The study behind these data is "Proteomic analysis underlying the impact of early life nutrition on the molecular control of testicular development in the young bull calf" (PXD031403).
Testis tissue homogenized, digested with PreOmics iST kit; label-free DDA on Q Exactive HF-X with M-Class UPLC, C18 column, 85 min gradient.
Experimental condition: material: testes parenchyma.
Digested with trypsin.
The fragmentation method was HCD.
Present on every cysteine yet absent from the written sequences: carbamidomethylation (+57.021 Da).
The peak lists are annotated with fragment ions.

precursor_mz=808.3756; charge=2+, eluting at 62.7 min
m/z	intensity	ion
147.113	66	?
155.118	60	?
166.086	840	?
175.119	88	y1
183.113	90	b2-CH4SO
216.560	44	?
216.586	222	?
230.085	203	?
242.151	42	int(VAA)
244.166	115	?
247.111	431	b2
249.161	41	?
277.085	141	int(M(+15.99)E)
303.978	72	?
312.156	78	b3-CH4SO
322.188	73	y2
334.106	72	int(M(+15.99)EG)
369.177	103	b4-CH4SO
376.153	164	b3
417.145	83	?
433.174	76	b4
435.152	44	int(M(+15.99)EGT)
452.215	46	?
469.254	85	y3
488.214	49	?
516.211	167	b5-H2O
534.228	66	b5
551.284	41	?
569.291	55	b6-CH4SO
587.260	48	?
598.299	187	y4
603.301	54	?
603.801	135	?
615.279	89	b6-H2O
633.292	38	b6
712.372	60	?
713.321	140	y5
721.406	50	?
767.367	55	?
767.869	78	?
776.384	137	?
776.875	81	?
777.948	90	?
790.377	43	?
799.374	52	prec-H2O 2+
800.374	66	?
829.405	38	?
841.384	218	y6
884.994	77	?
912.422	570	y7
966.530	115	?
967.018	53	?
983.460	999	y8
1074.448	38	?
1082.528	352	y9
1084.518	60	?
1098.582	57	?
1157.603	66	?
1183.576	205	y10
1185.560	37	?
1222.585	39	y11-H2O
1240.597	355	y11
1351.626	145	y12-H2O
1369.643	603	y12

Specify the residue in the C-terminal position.
Arginine, i.e. R.

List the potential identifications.
1) VM(+15.99)EGTVAAQDEFFR [near certain, 99%]

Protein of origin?
Tyrosine-protein kinase CSK (CSK, Q0VBZ0), residues 172 to 185.

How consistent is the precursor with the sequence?
+1.1 ppm, based on a calculated m/z of 808.3747.

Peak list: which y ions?
y1, y2, y3, y4, y5, y6, y7, y8, y9, y10, y11 and y12.

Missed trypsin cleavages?
Zero.